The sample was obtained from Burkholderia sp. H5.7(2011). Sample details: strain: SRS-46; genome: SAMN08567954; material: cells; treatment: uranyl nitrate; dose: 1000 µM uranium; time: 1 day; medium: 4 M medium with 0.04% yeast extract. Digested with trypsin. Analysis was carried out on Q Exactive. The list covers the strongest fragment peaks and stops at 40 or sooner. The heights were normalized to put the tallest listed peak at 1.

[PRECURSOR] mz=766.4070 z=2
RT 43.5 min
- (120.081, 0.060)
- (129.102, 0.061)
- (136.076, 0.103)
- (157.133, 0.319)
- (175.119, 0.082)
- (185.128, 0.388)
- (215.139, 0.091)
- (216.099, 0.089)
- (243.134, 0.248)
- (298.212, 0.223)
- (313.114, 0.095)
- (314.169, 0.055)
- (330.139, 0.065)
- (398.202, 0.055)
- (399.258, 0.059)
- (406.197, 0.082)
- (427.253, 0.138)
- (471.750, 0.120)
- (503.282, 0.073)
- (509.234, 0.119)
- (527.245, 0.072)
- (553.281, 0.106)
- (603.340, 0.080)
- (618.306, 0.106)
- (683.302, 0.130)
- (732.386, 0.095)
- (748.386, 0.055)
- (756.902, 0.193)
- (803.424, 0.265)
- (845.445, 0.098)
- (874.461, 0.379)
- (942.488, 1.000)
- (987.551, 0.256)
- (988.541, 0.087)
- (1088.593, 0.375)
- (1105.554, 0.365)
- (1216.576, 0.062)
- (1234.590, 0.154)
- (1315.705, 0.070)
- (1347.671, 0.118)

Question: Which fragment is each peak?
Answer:
mz,ion
942.49,y8
185.13,b2
1105.55,y9
157.13,a2
243.13,internal LE
298.21,b3
1234.59,y10
427.25,b4
683.30,internal PNIDQD
471.75,y8^2
1347.67,y11
618.31,y5
553.28,y9^2
136.08,imm. Y
845.45,y7
215.14,internal LE-28
406.20,internal LEY
503.28,y4
1216.58,y10-18
129.10,y1-18
399.26,a4

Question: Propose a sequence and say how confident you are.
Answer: AILEYPNIDQDLK - 0.99

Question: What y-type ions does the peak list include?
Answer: y4, y5, y7, y8, y9, y10 and y11.

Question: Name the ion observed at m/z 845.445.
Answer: Peak m/z 845.445 -> y7: the last 7 residues (NIDQDLK), charge 1+.